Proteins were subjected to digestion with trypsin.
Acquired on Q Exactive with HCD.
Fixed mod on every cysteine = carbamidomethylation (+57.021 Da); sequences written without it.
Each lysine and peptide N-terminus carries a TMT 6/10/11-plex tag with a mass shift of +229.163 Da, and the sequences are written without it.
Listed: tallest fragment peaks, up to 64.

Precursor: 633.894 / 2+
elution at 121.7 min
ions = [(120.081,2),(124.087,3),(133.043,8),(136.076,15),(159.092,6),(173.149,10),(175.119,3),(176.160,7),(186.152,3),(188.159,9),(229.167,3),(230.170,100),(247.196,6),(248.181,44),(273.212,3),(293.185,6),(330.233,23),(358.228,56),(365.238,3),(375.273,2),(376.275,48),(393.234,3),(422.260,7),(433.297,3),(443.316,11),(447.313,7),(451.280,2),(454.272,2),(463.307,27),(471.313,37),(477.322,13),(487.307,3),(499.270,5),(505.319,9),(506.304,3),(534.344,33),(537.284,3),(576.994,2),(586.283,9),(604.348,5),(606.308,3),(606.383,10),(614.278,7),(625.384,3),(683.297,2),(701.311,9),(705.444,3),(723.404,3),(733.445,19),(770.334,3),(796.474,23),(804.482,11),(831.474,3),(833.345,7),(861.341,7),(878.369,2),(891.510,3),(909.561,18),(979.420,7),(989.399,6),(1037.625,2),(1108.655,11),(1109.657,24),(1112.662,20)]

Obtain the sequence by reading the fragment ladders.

The precursor appears at m/z 633.894 with charge 2+; its neutral mass is 1265.773 Da.

We read the y series from the C-terminus, starting from water plus a proton (19.018):
y1 376.275: +357.257 = K(+229.16)
y2 463.307: +87.032 = S
y3 534.344: +71.037 = A
y5 796.474: +262.130 = a gap (could be V + Y, in either order)
y6 909.561: +113.087 = L/I
Remainder from the last y ion to MH+: 357.22 = Q with the terminal +229.16

b series (read from the N-terminus; start 1.007, a proton):
b1 358.228: +357.221 = Q with the terminal +229.16
b2 471.313: +113.085 = L/I
b4 733.445: +262.132 = a gap (could be V + Y, in either order)
b5 804.482: +71.037 = A
b6 891.510: +87.028 = S
From the final b ion to the whole peptide (MH+ minus water): 357.26 = K(+229.16)

What the steps support is QL(262.132 Da)ASK; they leave the rest open. I and L are not distinguished.

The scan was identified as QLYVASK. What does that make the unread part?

262.132 Da is YV, whose residues add up to 262.132.
Its calculated mass is 1265.775 Da, and the precursor gives 1265.773.

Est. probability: 90%
Fragment matches: y1 (376.275), y2 (463.307), y3 (534.344), y5 (796.474), y6 (909.561), b1 (358.228), b2 (471.313), b4 (733.445), b5 (804.482), b6 (891.510), a1 (330.233), a2 (443.316), a3 (606.383), a4 (705.444), precursor-NH3^2 (625.384), imm Y (136.076), cleaved tag (230.170)